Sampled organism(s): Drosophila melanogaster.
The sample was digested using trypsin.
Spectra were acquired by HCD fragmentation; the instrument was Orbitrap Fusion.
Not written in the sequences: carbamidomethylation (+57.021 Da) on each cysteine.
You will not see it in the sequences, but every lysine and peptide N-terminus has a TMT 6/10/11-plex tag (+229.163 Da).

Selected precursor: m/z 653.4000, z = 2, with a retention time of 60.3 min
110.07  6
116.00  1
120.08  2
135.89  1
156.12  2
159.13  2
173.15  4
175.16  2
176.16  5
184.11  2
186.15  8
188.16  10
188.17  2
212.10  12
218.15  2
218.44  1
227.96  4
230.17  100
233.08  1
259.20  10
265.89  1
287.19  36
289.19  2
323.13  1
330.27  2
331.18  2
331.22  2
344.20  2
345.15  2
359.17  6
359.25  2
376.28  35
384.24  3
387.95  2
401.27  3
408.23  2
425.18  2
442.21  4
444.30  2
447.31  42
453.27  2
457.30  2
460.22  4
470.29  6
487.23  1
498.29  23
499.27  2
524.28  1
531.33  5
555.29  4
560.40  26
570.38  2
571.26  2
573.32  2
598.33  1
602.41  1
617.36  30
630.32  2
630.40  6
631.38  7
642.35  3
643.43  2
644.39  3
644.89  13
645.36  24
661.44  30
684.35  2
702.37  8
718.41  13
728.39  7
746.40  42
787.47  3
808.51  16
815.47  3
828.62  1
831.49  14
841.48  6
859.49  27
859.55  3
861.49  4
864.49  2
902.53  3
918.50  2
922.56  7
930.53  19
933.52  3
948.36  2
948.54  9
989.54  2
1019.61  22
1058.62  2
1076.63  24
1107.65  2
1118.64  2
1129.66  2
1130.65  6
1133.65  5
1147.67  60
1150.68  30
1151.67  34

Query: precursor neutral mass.
M = (m/z − 1.00728) × 2 = 1304.785 Da.

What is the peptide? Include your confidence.
GPNFTIAK
Confidence: 99%

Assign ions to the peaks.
{"120.08": "imm. F", "184.11": "int. PN-CO", "212.10": "int. PN", "230.17": "whole tag", "259.20": "a1", "287.19": "b1", "359.17": "int. PNF", "359.25": "y1-NH3", "376.28": "y1", "384.24": "b2", "447.31": "y2", "453.27": "y6-NH3++", "460.22": "int. PNFT", "470.29": "a3", "498.29": "b3", "560.40": "y3", "617.36": "a4", "643.43": "y4-H2O", "644.39": "prec-H2O++", "644.89": "prec-NH3++", "645.36": "b4", "661.44": "y4", "718.41": "a5", "728.39": "b5-H2O", "746.40": "b5", "808.51": "y5", "831.49": "a6", "841.48": "b6-H2O", "859.49": "b6", "902.53": "a7", "922.56": "y6", "930.53": "b7", "1019.61": "y7"}

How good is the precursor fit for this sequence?
The calculated m/z is 653.4002, so the error is -0.3 ppm.